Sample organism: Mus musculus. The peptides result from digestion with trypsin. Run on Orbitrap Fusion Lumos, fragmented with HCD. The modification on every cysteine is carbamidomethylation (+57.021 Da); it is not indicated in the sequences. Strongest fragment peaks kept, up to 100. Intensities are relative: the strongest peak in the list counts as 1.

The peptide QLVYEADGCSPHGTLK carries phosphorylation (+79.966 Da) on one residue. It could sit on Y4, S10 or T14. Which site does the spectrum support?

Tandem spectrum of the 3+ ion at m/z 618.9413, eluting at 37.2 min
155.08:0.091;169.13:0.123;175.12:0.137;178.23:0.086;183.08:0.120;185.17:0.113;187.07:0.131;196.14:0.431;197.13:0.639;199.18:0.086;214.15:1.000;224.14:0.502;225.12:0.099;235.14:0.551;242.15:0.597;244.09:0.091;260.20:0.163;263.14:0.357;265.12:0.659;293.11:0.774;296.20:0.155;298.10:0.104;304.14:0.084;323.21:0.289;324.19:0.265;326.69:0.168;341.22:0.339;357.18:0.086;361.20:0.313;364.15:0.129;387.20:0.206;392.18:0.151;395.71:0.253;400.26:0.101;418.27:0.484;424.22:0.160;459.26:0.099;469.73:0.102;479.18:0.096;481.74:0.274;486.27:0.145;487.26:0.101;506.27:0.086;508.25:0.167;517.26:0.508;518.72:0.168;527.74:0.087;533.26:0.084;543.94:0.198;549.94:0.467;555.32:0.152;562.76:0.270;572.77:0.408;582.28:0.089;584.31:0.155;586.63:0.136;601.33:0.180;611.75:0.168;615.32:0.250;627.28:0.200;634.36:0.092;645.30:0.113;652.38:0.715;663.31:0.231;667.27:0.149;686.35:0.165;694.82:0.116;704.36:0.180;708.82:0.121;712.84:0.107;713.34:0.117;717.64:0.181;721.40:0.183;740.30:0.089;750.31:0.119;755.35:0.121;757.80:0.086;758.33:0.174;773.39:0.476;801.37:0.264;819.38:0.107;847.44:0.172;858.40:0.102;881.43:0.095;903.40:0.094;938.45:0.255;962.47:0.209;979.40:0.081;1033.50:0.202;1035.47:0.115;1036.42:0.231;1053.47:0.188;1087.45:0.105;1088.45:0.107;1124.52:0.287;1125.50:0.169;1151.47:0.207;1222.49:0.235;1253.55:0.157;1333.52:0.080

It is on S10, making the peptide QLVYEADGCS(+79.97)PHGTLK. S10 fits y6^2 at 326.69, y4 at 418.27 and y6 at 652.38; the alternative, T14, fails to. Modification at S10 explains b9 at 1036.42, y10 at 1151.47 and y11 at 1222.49; modification at Y4 does not.

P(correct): 0.99
Matched peaks: 187.07 is internal AD, 214.15 is a2, 224.14 is b2-H2O, 225.12 is b2-NH3, 235.14 is internal VY-CO, 242.15 is b2, 244.09 is internal ADG, 260.20 is y2, 263.14 is internal VY, 265.12 is internal YE-CO, 293.11 is internal YE, 323.21 is b3-H2O, 324.19 is b3-NH3, 326.69 is y6^2, 341.22 is b3, 361.20 is y7-H3PO4^2, 364.15 is internal YEA, 392.18 is internal VYE, 400.26 is y4-H2O, 418.27 is y4, 469.73 is y9-H3PO4^2, 479.18 is internal YEAD, 486.27 is b4-H2O, 487.26 is b4-NH3, 506.27 is internal PHGTL, 518.72 is y9^2, 555.32 is y5, 562.76 is y11-H3PO4^2, 611.75 is y11^2, 615.32 is b5-H2O, 627.28 is y12-H3PO4^2, 634.36 is y6-H2O, 652.38 is y6, 667.27 is y12-H2O^2, 686.35 is b6-H2O, 704.36 is b6, 708.82 is y13-H3PO4^2, 721.40 is y7-H3PO4, 757.80 is y13^2, 801.37 is b7-H2O, 819.38 is b7, 858.40 is b8-H2O, 881.43 is y8-H3PO4, 938.45 is y9-H3PO4, 979.40 is y8, 1036.42 is b9, 1053.47 is y10-H3PO4, 1124.52 is y11-H3PO4, 1151.47 is y10, 1222.49 is y11, 1253.55 is y12-H3PO4, 1333.52 is y12-H2O